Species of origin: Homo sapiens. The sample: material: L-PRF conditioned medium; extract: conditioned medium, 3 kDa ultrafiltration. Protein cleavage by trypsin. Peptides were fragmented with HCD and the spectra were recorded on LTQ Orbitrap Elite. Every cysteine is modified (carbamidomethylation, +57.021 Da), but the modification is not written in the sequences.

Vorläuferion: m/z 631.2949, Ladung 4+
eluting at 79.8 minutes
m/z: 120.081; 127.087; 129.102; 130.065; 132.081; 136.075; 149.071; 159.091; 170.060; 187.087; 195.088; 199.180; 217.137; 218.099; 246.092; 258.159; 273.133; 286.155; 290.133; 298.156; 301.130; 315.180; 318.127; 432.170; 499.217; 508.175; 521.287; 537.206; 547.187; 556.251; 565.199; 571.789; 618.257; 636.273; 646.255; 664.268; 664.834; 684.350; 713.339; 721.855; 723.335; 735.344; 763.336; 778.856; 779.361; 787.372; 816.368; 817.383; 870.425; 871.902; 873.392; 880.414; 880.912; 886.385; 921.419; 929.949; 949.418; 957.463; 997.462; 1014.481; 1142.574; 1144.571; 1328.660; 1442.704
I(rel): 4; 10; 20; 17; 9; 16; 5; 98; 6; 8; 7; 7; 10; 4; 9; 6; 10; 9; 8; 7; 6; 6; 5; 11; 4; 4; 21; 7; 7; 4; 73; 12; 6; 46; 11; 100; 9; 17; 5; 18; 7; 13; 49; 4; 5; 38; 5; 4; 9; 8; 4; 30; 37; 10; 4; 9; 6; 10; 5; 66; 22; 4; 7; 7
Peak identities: 129.102 (y1-H2O) | 136.075 (imm. Y) | 159.091 (imm. W) | 195.088 (b2) | 246.092 (int MN) | 258.159 (int VW-CO) | 273.133 (int NW-CO) | 286.155 (int VW) | 290.133 (int WM-CO) | 301.130 (int NW) | 315.180 (int WK) | 318.127 (int WM) | 432.170 (int WMN) | 508.175 (b5) | 521.287 (y4) | 537.206 (a6) | 547.187 (b6-H2O) | 565.199 (b6) | 571.789 (y9 2+) | 636.273 (a7) | 646.255 (b7-H2O) | 664.268 (b7) | 664.834 (y10 2+) | 684.350 (y5) | 713.339 (y11-NH3 2+) | 721.855 (y11 2+) | 735.344 (a8) | 763.336 (b8) | 778.856 (y12-NH3 2+) | 779.361 (y12-NH3 2+ M+1) | 787.372 (y12 2+) | 870.425 (y6) | 871.902 (y13-NH3 2+) | 880.414 (y13 2+) | 880.912 (y13 2+ M+1) | 921.419 (a9) | 929.949 (y14 2+) | 949.418 (b9) | 957.463 (y7) | 997.462 (y8-NH3) | 1014.481 (y8) | 1142.574 (y9) | 1328.660 (y10) | 1442.704 (y11)
Assignment: HGT(-18.01)DDGVVWMNWKGSWYSMRK (doubtful); alternatively HGTD(-18.01)DGVVWMNWKGSWYSMRK (doubtful); alternatively HGTDD(-18.01)GVVWMNWKGSWYSMRK (doubtful)
The fragments leave the site open.
From protein: Fibrinogen beta chain (FGB, P02675) | Taxon: Homo sapiens